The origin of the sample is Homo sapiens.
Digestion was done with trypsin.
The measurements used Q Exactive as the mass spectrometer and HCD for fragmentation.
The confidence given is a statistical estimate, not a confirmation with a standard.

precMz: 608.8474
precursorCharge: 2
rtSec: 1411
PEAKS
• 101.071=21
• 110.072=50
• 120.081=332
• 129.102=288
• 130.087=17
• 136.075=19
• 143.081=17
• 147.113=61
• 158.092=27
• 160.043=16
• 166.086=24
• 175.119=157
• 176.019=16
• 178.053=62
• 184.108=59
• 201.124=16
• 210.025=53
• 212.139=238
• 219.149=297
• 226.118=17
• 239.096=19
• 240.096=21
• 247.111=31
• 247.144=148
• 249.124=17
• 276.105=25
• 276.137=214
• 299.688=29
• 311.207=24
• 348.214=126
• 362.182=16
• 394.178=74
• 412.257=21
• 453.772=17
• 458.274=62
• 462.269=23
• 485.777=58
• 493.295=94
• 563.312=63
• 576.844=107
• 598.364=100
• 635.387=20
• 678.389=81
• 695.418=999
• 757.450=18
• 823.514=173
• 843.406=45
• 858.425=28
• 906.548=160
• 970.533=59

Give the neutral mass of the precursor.
Result 1215.680 Da; calc: (m/z − 1.00728) × 2.

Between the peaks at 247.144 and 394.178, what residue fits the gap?
The observed gap, 147.034, agrees with the residue mass of methionine (M) with oxidation, 147.035.

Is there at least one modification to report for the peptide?
Yes, this peptide has oxidation on M3.

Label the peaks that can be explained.
175.119 y1 +R; 598.364 y5; 299.688 y5(2+); 695.418 y6 +P; 348.214 y6(2+); 823.514 y7 +K; 412.257 y7(2+); 485.777 y8(2+) +M[Oxidation]; 247.144 b2 +FV; 394.178 b3 +M[Oxidation]; 158.092 y1-NH3; 678.389 y6-NH3; 906.548 y8-CH4SO; 458.274 b4-CH4SO; 219.149 a2; 576.844 prec-CH4SO(2+); 226.118 internal PQ; 247.111 internal VM[Oxidation]; 276.137 internal M[Oxidation]K; 101.071 imm(Q); 120.081 imm(F)

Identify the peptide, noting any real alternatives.
FVM[Oxidation]KPPQVVR
Match probability: 0.99

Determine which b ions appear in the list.
b2 and b3.

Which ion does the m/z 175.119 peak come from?
The annotation at m/z 175.119 is y1, which stands for the last residue (R), charge 1+.

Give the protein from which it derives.
Eukaryotic translation initiation factor 2 subunit 2 (EIF2S2, P20042), residues 202 to 211.

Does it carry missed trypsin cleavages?
Missed cleavages: none.